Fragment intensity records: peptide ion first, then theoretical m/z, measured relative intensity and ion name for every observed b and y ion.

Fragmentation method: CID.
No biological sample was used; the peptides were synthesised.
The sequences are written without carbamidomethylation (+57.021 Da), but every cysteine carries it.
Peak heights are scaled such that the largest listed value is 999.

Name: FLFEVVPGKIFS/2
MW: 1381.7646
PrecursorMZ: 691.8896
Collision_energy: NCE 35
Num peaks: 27
253.118 62 y2
261.160 33 b2
366.202 20 y3
374.224 6 y7++
408.228 23 b3
488.279 8 y9++
494.297 20 y4
509.292 25 b9++
537.271 78 b4
551.319 47 y5
561.813 83 y10++
565.834 70 b10++
618.355 82 y11++
636.339 257 b5
639.368 375 b11++
648.372 999 y6
735.408 647 b6
747.440 313 y7
832.460 22 b7
846.508 80 y8
889.482 12 b8
975.551 40 y9
1017.577 53 b9
1122.619 48 y10
1130.661 274 b10
1235.703 2 y11
1277.729 10 b11

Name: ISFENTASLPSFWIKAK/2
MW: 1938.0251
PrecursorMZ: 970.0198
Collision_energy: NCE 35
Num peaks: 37
346.245 85 y3
348.192 12 b3
459.329 111 y4
477.234 41 b4
488.784 14 y8++
545.326 32 y9++
591.277 43 b5
624.361 7 y11++
645.408 151 y5
692.325 52 b6
731.906 142 y13++
763.362 65 b7
792.477 71 y6
796.428 143 y14++
850.394 54 b8
861.448 113 b15++
869.962 385 y15++
879.509 69 y7
896.967 44 b16++
913.478 198 y16++
963.478 7 b9
976.561 999 y8
1060.531 8 b10
1089.646 419 y9
1147.563 5 b11
1176.678 842 y10
1247.715 491 y11
1294.631 31 b12
1348.762 241 y12
1462.805 189 y13
1480.711 27 b13
1591.848 27 y14
1593.795 41 b14
1721.890 10 b15
1738.916 4 y15
1792.927 40 b16
1825.948 1 y16

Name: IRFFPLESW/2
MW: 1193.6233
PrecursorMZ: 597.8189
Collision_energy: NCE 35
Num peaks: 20
205.097 619 y1
270.192 77 b2
282.668 7 b4++
292.129 682 y2
331.195 29 b5++
417.261 90 b3
421.172 88 y3
452.258 123 b7++
495.774 516 b8++
534.256 60 y4
541.277 298 y8++
564.329 802 b4
631.309 781 y5
661.382 52 b5
774.466 232 b6
778.377 98 y6
903.509 999 b7
925.445 109 y7
990.541 990 b8
1081.547 20 y8

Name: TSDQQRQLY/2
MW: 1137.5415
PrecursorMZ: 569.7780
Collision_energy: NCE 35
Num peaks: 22
182.081 60 y1
189.087 23 b2
290.166 1 y4++
295.165 80 y2
304.114 25 b3
354.195 3 y5++
358.670 17 b6++
418.225 13 y6++
422.699 172 b7++
423.224 172 y3
432.173 33 b4
475.738 52 y7++
479.241 999 b8++
519.254 18 y8++
579.325 108 y4
707.383 83 y5
716.332 80 b6
835.442 48 y6
844.391 186 b7
950.469 71 y7
957.475 122 b8
1037.501 3 y8

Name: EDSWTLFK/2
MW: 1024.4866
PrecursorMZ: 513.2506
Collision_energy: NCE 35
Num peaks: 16
147.113 64 y1
245.077 41 b2
294.181 754 y2
332.109 13 b3
347.700 21 y5++
391.216 170 y6++
407.265 424 y3
448.729 27 y7++
508.313 999 y4
518.188 3 b4
619.236 6 b5
694.392 130 y5
732.320 17 b6
781.424 142 y6
879.388 52 b7
896.451 22 y7

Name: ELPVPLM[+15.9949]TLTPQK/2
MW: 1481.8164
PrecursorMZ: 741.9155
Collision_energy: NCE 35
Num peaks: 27
243.134 9 b2
275.171 3 y2
340.187 11 b3
372.224 98 y3
439.255 47 b4
473.272 80 y4
474.265 15 y8++
522.792 409 y9++
536.308 1 b5
572.326 7 y10++
586.356 9 y5
620.852 999 y11++
649.392 10 b6
677.394 7 y12++
687.404 34 y6
796.427 5 b7
834.439 23 y7
897.475 2 b8
947.523 9 y8
1010.559 36 b9
1044.576 679 y9
1111.607 54 b10
1143.644 12 y10
1208.660 1 b11
1240.697 58 y11
1336.718 10 b12
1353.781 1 y12

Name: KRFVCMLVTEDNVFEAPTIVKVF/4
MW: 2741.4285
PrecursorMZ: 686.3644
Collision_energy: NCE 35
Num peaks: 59
197.128 3 y3++
231.128 5 b5+++
265.155 56 y2
266.174 13 b4++
274.809 1 b6+++
285.203 12 b2
303.205 30 y5++
346.189 15 b5++
379.209 7 b9+++
393.250 296 y3
402.255 410 y7++
422.223 20 b10+++
432.272 6 b3
437.773 100 y8++
460.565 21 b11+++
468.251 44 b7++
492.318 183 y4
498.579 29 b12+++
502.295 44 y9++
517.786 100 b8++
531.602 214 b13+++
575.829 142 y10++
580.625 202 b14+++
605.402 133 y5
623.639 692 b15+++
625.363 97 y11++
632.831 66 b10++
690.344 10 b11++
691.371 15 b5
706.450 46 y6
713.352 79 b18+++
747.366 215 b12++
751.047 206 b19+++
796.900 999 b13++
803.503 660 y7
804.419 277 y14++
822.411 127 b6
826.768 450 b21+++
854.943 116 y15++
859.790 712 b22+++
870.434 237 b14++
874.540 109 y8
904.477 28 y16++
934.955 842 b15++
935.495 842 b7
970.474 935 b16++
1003.582 62 y9
1019.000 6 b17++
1034.564 17 b8
1069.524 81 b18++
1106.555 9 y19++
1126.066 201 b19++
1135.611 9 b9
1150.651 35 y10
1175.600 277 b20++
1239.648 12 b21++
1307.674 1 y22++
1363.762 1 y12
1379.681 1 b11

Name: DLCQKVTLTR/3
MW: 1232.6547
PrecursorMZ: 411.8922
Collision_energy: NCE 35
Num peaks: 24
175.119 23 y1
195.129 16 y3++
229.118 170 b2
245.653 72 y4++
276.167 179 y2
295.187 30 y5++
323.155 55 b5++
359.235 361 y6++
372.689 257 b6++
389.149 399 b3
389.251 399 y3
423.213 198 b7++
423.264 198 y7++
479.755 59 b8++
490.298 556 y4
503.279 999 y8++
517.208 63 b4
530.279 17 b9++
559.821 45 y9++
589.367 59 y5
645.302 140 b5
744.371 40 b6
845.419 8 b7
845.520 8 y7